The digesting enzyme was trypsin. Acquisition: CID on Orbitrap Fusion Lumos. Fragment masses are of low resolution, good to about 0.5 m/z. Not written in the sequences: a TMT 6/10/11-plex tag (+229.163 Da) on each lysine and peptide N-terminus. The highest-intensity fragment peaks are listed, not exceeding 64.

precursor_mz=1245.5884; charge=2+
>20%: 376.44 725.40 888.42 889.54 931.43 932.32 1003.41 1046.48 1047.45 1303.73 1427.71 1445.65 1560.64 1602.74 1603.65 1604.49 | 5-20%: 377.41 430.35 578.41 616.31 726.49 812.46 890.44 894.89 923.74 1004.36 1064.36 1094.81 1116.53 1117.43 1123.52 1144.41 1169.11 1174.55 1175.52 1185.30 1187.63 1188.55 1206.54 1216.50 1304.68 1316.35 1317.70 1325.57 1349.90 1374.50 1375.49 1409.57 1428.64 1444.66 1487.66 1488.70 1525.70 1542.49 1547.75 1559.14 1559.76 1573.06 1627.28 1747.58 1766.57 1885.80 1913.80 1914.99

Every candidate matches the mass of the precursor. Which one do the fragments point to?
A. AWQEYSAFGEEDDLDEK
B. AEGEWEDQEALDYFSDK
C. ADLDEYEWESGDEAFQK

Option: B; peptide: AEGEWEDQEALDYFSDK.

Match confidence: high
Peaks accounted for: 376.44: y1, 377.41: y1 isotope, 430.35: b2, 578.41: y3, 616.31: b4, 725.40: y4, 726.49: y4 isotope, 888.42: y5, 889.54: y5 isotope, 931.43: b6, 932.32: b6 isotope, 1003.41: y6, 1004.36: y6 isotope, 1046.48: b7, 1047.45: b7 isotope, 1116.53: y7, 1117.43: y7 isotope, 1174.55: b8, 1175.52: b8 isotope, 1187.63: y8, 1374.50: b10, 1427.71: y10-NH3, 1428.64: y10-NH3 isotope, 1444.66: y10, 1487.66: b11, 1559.76: y11, 1602.74: b12